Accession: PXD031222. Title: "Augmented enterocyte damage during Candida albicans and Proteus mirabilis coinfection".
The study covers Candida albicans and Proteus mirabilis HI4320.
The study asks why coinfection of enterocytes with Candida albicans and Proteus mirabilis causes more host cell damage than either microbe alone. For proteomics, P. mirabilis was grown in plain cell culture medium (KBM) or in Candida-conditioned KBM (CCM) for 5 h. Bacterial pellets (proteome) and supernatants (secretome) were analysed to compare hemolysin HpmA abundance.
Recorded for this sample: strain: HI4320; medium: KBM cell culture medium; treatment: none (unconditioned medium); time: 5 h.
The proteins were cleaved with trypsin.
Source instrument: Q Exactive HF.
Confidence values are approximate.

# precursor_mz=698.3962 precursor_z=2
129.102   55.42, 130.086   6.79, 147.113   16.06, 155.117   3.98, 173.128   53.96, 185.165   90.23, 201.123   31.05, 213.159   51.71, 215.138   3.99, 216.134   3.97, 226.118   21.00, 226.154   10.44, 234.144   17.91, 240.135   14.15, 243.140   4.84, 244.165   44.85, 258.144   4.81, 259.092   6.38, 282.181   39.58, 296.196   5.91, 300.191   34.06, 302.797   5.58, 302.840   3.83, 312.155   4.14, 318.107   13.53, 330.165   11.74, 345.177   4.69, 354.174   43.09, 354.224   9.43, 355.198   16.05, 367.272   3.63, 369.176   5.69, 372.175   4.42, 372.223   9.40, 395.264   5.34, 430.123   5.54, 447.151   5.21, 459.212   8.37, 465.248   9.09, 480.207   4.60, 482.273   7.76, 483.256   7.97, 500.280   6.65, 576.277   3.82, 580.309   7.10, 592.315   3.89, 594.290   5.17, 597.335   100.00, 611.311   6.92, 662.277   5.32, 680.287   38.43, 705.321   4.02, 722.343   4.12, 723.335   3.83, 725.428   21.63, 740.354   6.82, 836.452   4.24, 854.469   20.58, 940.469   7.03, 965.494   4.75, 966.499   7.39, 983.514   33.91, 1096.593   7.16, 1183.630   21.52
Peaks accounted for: 147.113 -> y1 +K, 244.165 -> y2 +P, 372.223 -> y3 +Q, 500.280 -> y4 +Q, 597.335 -> y5 +P, 725.428 -> y6 +K, 854.469 -> y7 +E, 983.514 -> y8 +E, 1096.593 -> y9 +I, 1183.630 -> y10 +S, 592.315 -> y10++, 213.159 -> b2 +VL, 300.191 -> b3 +S, 129.102 -> y1-H2O, 130.086 -> y1-NH3, 226.154 -> y2-H2O, 355.198 -> y3-NH3, 482.273 -> y4-H2O, 483.256 -> y4-NH3, 580.309 -> y5-NH3, 282.181 -> b3-H2O, 395.264 -> b4-H2O, 185.165 -> a2, 173.128 -> internal LS-CO, 201.123 -> internal LS, 226.118 -> internal PQ, 240.135 -> internal EK-H2O, 258.144 -> internal EK, 259.092 -> internal EE, 312.155 -> internal SIE-H2O, 330.165 -> internal SIE, 354.174 -> internal PQQ, 372.175 -> internal IEE
What it could be: {"VLSIEEKPQQPK": 0.99}
Elemental formula: C62H106N16O20
Monoisotopic mass: 1394.7769 Da
Protein's organism: Proteus mirabilis
Measured neutral mass: 1394.778 Da